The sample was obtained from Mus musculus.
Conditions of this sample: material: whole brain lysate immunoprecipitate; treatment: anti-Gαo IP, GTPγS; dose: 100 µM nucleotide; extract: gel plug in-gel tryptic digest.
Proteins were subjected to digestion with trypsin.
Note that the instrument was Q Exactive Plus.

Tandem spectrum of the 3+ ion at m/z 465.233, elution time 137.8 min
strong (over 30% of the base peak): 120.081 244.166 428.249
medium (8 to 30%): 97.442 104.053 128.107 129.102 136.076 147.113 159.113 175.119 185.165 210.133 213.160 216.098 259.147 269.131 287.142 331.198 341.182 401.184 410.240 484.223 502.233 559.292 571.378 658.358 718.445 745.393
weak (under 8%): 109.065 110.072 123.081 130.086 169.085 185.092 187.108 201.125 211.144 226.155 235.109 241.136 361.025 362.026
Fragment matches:
147.113,y1
244.166,y2
331.198,y3
428.249,y4
559.292,y5
658.358,y6
745.393,y7
287.142,b2
401.184,b3
502.233,b4
129.102,y1-H2O
130.086,y1-NH3
226.155,y2-H2O
410.240,y4-H2O
269.131,b2-H2O
484.223,b4-H2O
128.107,a1
259.147,a2
159.113,internal-SV-CO
185.092,internal-PS
187.108,internal-SV
216.098,internal-NT
235.109,internal-FS
104.053,imm. M
120.081,imm. F
Putative peptide: [Acetyl]-IMNTFSVMPSPK
Posterior probability: 85%
Other candidates: other 15%
PTMs: acetylation on the N-terminus
Chemical formula: C62H100N14O18S2
Explained intensity: 75%
Bonds covered: 10 of 11